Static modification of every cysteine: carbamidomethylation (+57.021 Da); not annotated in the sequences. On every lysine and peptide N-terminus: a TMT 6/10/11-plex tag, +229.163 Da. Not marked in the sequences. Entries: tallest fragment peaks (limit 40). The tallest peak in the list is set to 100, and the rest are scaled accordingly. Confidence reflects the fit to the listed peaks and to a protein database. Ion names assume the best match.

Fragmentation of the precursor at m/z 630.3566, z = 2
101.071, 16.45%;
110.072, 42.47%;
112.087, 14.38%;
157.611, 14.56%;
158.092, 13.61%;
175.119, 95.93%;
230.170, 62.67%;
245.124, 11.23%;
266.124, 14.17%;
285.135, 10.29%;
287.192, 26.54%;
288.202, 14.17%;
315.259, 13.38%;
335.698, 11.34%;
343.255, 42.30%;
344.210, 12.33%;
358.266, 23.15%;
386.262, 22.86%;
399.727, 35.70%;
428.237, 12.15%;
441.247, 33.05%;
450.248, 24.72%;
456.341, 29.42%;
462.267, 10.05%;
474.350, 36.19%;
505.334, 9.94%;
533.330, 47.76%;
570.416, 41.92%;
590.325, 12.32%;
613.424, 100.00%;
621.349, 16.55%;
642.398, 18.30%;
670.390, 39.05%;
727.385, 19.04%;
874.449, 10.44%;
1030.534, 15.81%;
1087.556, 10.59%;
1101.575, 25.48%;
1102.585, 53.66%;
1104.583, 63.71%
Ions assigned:
mz,ion
175.119,y1
462.267,y4
590.325,y5
727.385,y6
874.449,y7
287.192,b1
386.262,b2
533.330,b3
670.390,b4
335.698,b4 2+
399.727,b5 2+
450.248,b6 2+
158.092,y1-NH3
245.124,y2-NH3
441.247,b6-H2O 2+
358.266,a2
505.334,a3
621.349,precursor-H2O 2+
266.124,internal HQ
285.135,internal FH
101.071,immonium Q
110.072,immonium H
112.087,immonium R-NH3
230.170,cleaved tag
Ranking:
1) GVFHQTVSR, confident
Modifications: only the fixed ones
Chemical formula: C53[13C]4H91N16[15N]O15
Theoretical neutral mass: 1258.6985 Da
Explained intensity: 55%
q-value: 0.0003
Protein match: Collagen alpha-1(VI) chain (COL6A1, P12109)
Neutral mass: 1258.699 Da
Order not fixed by the main ion series: V7-S8

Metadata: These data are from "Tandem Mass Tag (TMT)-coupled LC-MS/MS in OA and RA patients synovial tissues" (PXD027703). Material from Homo sapiens was analysed. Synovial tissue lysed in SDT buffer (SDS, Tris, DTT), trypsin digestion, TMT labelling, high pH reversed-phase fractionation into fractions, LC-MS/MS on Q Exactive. Sample details: run type: fraction series; material: synovial tissue; mixed groups: rheumatoid arthritis pools and osteoarthritis pools; extract: high pH reversed-phase peptide fraction. The sample was digested using trypsin. MS/MS on Q Exactive, fragmentation by HCD.